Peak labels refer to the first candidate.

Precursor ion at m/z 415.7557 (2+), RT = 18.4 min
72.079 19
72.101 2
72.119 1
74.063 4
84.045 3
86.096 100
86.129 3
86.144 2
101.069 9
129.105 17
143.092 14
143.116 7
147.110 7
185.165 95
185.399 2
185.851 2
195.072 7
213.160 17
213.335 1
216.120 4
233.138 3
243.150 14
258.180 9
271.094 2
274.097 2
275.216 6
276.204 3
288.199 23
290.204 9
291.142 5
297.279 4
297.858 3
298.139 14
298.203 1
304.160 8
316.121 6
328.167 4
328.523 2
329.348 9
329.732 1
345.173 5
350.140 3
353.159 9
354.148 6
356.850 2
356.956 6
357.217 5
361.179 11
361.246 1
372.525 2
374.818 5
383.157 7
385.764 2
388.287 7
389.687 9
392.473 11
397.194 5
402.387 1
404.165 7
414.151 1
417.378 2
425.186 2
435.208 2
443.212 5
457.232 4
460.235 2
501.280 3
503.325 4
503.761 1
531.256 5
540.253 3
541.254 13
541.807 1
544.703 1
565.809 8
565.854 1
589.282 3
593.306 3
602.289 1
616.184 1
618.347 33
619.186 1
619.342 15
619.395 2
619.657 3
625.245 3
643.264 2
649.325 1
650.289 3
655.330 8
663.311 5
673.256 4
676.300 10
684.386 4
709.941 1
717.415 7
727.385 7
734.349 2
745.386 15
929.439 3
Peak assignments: y3 (388.287), y4 (503.325), y5 (618.347), y6 (717.415), b2 (213.160), b4 (443.212), b6 (684.386), y2-NH3 (258.180), a2 (185.165), imm V (72.079), imm L/I (86.096)
Peptide: LVDDLKK
Probability: 0.98
Modifications: none; Chemical formula: C37H67N9O12; Calculated monoisotopic mass: 829.4909 Da; Precursor mass error: +7.1 ppm; Intensity explained: 40%; Bond coverage: 5 of 6; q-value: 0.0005; Protein: Electron transfer flavoprotein (fixC, I3R4M1); Neutral mass: 829.497 Da

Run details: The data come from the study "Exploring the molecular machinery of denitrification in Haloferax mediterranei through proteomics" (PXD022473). Organism of origin: Haloferax mediterranei ATCC 33500. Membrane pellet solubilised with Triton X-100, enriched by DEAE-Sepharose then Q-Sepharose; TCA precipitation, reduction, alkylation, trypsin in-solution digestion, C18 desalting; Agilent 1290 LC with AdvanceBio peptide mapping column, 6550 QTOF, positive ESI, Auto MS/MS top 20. Experimental condition: strain: R-4 (ATCC 33500); material: membrane fraction (detergent micelles); genotype: wild type; treatment: anaerobic with 50 mM nitrate (denitrifying); time: 6 days anaerobic incubation; medium: 20% salt water with 0.5% yeast extract; extract: Triton X-100 solubilised membrane proteins; method: reversed-phase peptide LC, positive ESI QTOF, Auto MS/MS. Protease for the digest: trypsin. Note that fragmentation was by CID.